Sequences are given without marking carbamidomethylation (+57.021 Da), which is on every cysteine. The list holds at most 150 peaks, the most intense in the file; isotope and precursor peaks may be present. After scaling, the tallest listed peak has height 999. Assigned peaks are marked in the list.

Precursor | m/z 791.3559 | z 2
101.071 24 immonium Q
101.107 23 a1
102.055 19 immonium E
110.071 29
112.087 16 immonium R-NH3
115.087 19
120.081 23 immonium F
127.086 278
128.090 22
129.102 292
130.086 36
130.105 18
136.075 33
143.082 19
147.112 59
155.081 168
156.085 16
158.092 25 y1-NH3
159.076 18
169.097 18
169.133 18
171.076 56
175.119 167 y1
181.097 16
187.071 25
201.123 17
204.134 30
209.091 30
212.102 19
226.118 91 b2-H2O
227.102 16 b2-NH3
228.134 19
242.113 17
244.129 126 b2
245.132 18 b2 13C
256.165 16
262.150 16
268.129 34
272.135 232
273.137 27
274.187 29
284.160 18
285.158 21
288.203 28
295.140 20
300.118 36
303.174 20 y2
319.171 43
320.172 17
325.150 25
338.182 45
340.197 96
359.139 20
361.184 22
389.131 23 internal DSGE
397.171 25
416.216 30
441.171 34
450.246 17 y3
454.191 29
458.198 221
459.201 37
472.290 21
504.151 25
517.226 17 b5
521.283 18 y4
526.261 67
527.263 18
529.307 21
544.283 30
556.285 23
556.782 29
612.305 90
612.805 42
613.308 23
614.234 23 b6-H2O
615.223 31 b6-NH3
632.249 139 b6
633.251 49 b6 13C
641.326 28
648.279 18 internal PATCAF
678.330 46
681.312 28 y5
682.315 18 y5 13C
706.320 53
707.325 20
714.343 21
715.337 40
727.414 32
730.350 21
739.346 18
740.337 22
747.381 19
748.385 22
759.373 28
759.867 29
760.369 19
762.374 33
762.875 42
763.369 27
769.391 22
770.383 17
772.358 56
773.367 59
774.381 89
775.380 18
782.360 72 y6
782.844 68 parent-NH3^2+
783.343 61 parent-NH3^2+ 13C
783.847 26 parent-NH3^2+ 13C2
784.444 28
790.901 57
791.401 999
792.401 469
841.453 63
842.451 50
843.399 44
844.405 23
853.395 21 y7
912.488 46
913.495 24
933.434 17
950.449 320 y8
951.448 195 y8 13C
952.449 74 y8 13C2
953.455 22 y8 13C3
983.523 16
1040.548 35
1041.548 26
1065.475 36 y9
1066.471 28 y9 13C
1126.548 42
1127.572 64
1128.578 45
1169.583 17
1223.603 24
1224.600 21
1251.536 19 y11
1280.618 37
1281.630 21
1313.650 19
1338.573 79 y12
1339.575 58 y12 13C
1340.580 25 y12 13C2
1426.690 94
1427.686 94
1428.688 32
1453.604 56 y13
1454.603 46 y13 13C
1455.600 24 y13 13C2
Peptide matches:
* KDSGEDPATCAFQR (prob. 99%)
Theoretical neutral mass: 1580.6889 Da
Mass error: +5.3 ppm
Intensity explained: 27%
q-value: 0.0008
Protein: Secreted phosphoprotein 24 (SPP2, Q13103)
Protein positions: 94-107
Species: Homo sapiens
Stretches of unproven order: G4-E5

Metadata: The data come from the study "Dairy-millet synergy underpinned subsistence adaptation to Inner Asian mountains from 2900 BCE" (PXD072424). Organism(s): Homo sapiens. The sample: material: dental calculus; extract: EDTA demineralization, FASP tryptic digest. Protease for the digest: trypsin. Instrument: Q Exactive HF.